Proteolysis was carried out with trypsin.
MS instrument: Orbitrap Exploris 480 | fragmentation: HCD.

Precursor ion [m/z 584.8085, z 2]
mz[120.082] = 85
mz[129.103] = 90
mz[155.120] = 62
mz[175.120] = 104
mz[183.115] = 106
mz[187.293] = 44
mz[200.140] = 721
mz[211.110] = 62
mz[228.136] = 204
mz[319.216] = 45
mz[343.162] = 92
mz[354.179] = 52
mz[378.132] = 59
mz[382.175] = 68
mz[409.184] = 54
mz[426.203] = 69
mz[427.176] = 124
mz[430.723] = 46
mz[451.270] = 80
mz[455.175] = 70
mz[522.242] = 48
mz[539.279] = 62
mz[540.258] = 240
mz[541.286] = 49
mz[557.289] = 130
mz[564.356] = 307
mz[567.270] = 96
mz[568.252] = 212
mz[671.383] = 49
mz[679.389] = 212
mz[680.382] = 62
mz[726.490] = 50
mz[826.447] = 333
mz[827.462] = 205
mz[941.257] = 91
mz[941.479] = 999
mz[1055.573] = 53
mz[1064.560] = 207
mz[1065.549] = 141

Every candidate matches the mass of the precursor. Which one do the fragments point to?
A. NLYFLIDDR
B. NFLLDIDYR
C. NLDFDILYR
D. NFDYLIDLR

C (NLDFDILYR). How many b and y ions match? 3 for A, 1 for B, 8 for C and 1 for D.

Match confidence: 99%
Annotation: imm(F) at 120.082; y1 at 175.120; a2 at 200.140; b2-NH3 at 211.110; b2 at 228.136; b3 at 343.162; internal-DFD at 378.132; y3 at 451.270; y4 at 564.356; y5 at 679.389; y6 at 826.447; y7 at 941.479